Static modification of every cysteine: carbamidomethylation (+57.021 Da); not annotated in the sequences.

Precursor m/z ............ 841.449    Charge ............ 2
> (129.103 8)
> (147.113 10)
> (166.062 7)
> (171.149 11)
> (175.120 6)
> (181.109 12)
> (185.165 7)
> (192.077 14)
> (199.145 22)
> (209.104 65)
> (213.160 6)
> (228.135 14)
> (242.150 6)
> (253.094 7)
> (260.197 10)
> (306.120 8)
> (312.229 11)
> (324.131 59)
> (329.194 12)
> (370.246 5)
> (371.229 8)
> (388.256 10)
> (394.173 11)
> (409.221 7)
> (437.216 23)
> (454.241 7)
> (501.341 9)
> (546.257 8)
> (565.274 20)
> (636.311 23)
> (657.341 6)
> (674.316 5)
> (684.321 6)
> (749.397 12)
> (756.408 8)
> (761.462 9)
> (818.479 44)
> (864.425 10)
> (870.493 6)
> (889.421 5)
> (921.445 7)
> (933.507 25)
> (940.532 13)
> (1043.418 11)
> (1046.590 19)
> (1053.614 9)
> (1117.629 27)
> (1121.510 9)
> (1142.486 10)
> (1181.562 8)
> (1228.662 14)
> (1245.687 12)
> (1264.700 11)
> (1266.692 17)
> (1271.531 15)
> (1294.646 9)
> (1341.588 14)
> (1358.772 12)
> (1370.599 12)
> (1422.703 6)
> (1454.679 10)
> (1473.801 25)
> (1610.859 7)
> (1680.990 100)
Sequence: AHDLQAIDGPYLQIK, 0.99
PTMs: none; Chemical formula: C76H120N20O23; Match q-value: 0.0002; Protein: Malyl-CoA lyase (mcl1, A0ABY3Z085); Protein's organism: Streptomyces rimosus; Observed mass: 1680.883 Da; Stretches of unproven order: P10-Y11
Peak annotations: 129.103 [y1-H2O], 147.113 [y1], 181.109 [a2], 209.104 [b2], 242.150 [internal-LQ], 253.094 [internal-HD], 260.197 [y2], 306.120 [b3-H2O], 324.131 [b3], 370.246 [y3-H2O], 371.229 [y3-NH3], 388.256 [y3], 409.221 [a4], 437.216 [b4], 501.341 [y4], 565.274 [b5], 636.311 [b6], 749.397 [b7], 761.462 [y6], 818.479 [y7], 864.425 [b8], 921.445 [b9], 933.507 [y8], 1046.590 [y9], 1117.629 [y10], 1181.562 [b11], 1228.662 [y11-NH3], 1245.687 [y11], 1294.646 [b12], 1358.772 [y12], 1422.703 [b13], 1473.801 [y13], 1610.859 [y14]

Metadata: The sample derives from Streptomyces rimosus subsp. rimosus. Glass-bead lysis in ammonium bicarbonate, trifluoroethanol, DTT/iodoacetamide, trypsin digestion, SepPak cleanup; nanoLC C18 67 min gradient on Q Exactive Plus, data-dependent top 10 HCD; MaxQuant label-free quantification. Conditions of this sample: material: cells. The proteins underwent trypsin digestion. Note that fragments of known charge are reported as if singly charged.